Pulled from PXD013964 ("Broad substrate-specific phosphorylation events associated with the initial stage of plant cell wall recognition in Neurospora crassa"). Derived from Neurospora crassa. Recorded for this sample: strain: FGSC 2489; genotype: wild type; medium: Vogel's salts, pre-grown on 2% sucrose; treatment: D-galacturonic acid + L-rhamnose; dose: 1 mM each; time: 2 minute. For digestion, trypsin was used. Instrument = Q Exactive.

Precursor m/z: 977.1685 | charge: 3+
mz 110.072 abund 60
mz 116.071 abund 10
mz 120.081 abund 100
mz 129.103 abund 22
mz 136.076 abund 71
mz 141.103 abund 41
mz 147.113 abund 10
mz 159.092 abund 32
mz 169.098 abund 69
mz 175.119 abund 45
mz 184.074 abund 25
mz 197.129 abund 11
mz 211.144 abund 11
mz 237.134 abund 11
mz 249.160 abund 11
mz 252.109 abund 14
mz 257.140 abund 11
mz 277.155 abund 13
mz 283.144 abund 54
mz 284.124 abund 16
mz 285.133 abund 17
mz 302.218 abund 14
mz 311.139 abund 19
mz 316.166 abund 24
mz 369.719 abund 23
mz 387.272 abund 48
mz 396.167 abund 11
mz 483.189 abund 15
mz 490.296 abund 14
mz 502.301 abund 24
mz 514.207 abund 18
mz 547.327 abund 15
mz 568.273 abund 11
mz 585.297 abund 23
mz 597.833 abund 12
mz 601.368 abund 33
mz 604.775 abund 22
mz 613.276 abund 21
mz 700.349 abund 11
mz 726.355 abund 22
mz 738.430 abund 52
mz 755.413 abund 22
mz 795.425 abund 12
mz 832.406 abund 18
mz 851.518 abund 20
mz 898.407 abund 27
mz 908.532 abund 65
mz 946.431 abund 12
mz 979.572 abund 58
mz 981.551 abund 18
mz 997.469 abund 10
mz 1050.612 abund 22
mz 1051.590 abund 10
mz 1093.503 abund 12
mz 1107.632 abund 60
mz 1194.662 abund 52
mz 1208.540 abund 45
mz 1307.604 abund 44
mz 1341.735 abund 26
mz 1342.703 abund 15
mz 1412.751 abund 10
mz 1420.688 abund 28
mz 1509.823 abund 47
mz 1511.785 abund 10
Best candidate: YFGDIVHNFDVLPAFSGAAGLHVDLVR
Estimated confidence: firm, 99%
Modifications: none
Formula: C137H201N35O37
Theoretical neutral mass: 2928.4923 Da
Precursor mass error: -2.9 ppm
Share of listed intensity explained: 76%
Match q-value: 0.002
Protein: 5-methyltetrahydropteroyltriglutamate--homocysteine S-methyltransferase (met-8, Q1K5P6)
Species: Neurospora crassa
Marked peaks:
| m/z | ion |
|---|---|
| 175.119 | y1 |
| 387.272 | y3 |
| 502.301 | y4 |
| 601.368 | y5 |
| 738.430 | y6 |
| 369.719 | y6 2+ |
| 851.518 | y7 |
| 908.532 | y8 |
| 979.572 | y9 |
| 490.296 | y9 2+ |
| 1050.612 | y10 |
| 1107.632 | y11 |
| 1194.662 | y12 |
| 597.833 | y12 2+ |
| 1341.735 | y13 |
| 1412.751 | y14 |
| 1509.823 | y15 |
| 755.413 | y15 2+ |
| 311.139 | b2 |
| 483.189 | b4 |
| 832.406 | b7 |
| 946.431 | b8 |
| 1093.503 | b9 |
| 1208.540 | b10 |
| 604.775 | b10 2+ |
| 1307.604 | b11 |
| 1420.688 | b12 |
| 283.144 | a2 |
| 141.103 | internal PA-CO |
| 169.098 | internal PA |
| 211.144 | internal LP |
| 237.134 | internal VH |
| 252.109 | internal HN |
| 316.166 | internal PAF |
| 514.207 | internal HNFD |
| 110.072 | H immonium |
| 120.081 | F immonium |
| 136.076 | Y immonium |